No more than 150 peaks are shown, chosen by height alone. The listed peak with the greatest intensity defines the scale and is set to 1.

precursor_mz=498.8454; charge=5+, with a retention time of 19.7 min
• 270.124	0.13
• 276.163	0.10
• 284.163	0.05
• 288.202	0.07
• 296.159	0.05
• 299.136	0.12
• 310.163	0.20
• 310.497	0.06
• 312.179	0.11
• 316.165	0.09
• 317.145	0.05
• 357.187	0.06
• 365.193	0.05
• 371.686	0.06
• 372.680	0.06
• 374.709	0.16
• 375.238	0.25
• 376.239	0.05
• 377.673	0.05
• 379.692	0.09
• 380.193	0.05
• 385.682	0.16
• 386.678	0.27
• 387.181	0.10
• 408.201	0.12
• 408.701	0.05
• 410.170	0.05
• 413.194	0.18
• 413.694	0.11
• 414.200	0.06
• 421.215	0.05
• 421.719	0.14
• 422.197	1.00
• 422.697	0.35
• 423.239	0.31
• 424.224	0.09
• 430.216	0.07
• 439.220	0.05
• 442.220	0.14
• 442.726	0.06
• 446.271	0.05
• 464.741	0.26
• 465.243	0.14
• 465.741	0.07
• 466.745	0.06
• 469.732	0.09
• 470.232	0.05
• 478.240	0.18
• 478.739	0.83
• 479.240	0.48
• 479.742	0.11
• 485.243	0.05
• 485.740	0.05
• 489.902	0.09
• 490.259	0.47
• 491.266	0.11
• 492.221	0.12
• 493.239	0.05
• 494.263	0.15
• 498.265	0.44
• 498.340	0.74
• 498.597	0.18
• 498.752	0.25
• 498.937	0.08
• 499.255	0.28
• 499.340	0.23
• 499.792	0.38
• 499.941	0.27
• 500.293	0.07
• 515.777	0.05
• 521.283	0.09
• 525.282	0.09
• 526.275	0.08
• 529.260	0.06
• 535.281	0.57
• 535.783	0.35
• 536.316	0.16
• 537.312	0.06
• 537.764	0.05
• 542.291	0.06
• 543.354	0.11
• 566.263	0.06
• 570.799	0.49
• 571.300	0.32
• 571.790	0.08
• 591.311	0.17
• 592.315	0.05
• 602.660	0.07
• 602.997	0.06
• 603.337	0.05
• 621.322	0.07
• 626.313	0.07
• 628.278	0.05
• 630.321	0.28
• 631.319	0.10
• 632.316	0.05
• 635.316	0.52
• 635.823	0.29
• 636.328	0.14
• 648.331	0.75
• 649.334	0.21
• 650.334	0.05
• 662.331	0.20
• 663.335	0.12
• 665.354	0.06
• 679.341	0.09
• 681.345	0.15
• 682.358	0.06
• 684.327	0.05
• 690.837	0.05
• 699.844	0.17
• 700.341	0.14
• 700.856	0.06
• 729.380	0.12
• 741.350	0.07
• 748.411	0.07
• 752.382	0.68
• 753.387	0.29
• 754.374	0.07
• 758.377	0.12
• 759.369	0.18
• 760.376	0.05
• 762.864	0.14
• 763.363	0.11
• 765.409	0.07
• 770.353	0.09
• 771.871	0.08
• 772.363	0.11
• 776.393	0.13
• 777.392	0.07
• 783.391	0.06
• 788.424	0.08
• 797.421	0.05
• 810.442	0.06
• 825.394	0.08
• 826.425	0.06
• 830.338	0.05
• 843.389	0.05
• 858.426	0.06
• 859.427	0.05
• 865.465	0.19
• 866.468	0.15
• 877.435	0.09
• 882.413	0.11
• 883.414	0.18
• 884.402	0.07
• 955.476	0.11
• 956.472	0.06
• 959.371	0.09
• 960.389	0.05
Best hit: ERHPDHAILAEESGATQGTDSLR
Confidence: firm
Mods: none; Bond coverage: 15 of 22; Precursor neutral mass: 2489.191 Da
Ions assigned:
b7++ 422.197
b8++ 478.739
y6 648.331
b9++ 535.281
b11++ 635.316
b10++ 570.799
b8++ iso1 479.240
y4 490.259
b9++ iso1 535.783
b7++ iso1 422.697
b10++ iso1 571.300
b11++ iso1 635.823
y6-H2O 630.321
b6++ 386.678
y3 375.238
y6 iso1 649.334
b7-H2O++ 413.194
y7-NH3 759.369
y5 591.311
b12++ 699.844
b11++ iso2 636.328
b12++ iso1 700.341
b14-H2O++ 762.864
y7 776.393
y7-H2O 758.377
b7-H2O++ iso1 413.694
y4 iso1 491.266
b8++ iso2 479.742
b14-H2O++ iso1 763.363
b6++ iso1 387.181
y6-H2O iso1 631.319
b8-H2O++ 469.732
y8 877.435
y7-H2O++ 379.692
b14++ 771.871
b9-H2O++ 526.275
y7 iso1 777.392
y8-H2O++ 430.216
y2 288.202
b11-H2O++ 626.313
b9+++ 357.187
b7-H2O++ iso2 414.200
b7 843.389
y6 iso2 650.334
y7-NH3 iso1 760.376
y7-H2O++ iso1 380.193
y5++ 296.159
y5 iso1 592.315
b12-H2O++ 690.837
y8++ 439.220
y3 iso1 376.239
y11-H2O++ 537.764
internal SGAT 317.145
b8-H2O++ iso1 470.232
b6-H2O++ 377.673
Looks chimeric with: LGYGIMDAR, charge 2, m/z 498.25; its peaks: y4 492.221, y6 662.331, y7 825.394, y8 882.413

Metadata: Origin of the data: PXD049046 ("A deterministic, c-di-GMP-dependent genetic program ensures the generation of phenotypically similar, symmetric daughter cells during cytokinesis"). The analysed material came from Myxococcus xanthus. Sample conditions: material: cells; treatment: biotin 100 µM and cephalexin 35 µg/ml; time: 4 h; medium: 1% CTT liquid medium; extract: streptavidin enrichment of biotinylated proteins, on-bead tryptic digest. The enzyme used for digestion was trypsin. Mass spectrometer Orbitrap Exploris 480, fragmentation HCD.